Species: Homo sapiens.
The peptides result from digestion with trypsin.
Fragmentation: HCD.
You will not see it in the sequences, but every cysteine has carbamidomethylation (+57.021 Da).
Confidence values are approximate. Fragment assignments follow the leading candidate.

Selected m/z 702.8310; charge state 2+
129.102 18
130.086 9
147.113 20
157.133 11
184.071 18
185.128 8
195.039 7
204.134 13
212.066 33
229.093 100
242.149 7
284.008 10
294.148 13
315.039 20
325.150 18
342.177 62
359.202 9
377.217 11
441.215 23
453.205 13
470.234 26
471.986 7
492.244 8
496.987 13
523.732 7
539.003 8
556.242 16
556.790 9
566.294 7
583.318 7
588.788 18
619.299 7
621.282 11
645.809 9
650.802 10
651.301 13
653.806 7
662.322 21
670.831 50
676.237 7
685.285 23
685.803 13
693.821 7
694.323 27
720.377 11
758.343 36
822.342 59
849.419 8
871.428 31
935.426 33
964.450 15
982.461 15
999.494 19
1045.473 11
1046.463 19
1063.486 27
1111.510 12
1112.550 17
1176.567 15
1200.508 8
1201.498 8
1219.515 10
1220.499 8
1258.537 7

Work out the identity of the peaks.
129.102 → y(1)-H2O
130.086 → y(1)-NH3
147.113 → y(1)
212.066 → b(2)-NH3
229.093 → b(2)
242.149 → internal LQ
294.148 → y(2)
325.150 → b(3)-NH3
342.177 → b(3)
377.217 → y(3)-CH4SO
441.215 → y(3)
453.205 → b(4)-NH3
470.234 → b(4)
492.244 → y(4)-CH4SO
523.732 → y(8)-NH3^2
556.242 → y(4)
556.790 → y(9)-CH4SO^2
566.294 → b(5)-NH3
583.318 → b(5)
588.788 → y(9)^2
621.282 → y(5)-CH4SO
645.809 → y(10)^2
670.831 → parent-CH4SO^2
685.285 → y(5)
693.821 → parent-H2O^2
694.323 → parent-NH3^2
720.377 → b(6)
758.343 → y(6)-CH4SO
822.342 → y(6)
849.419 → b(7)
871.428 → y(7)-CH4SO
935.426 → y(7)
964.450 → b(8)
1045.473 → y(8)-H2O
1046.463 → y(8)-NH3
1063.486 → y(8)
1111.510 → b(9)
1176.567 → y(9)

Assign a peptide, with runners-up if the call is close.
NNLQIHEDFM[Oxidation]K - confident

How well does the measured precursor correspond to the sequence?
The error is -2.1 ppm, given a calculated m/z of 702.8325.

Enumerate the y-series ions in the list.
y1, y2, y3, y4, y5, y6, y7, y8, y9 and y10.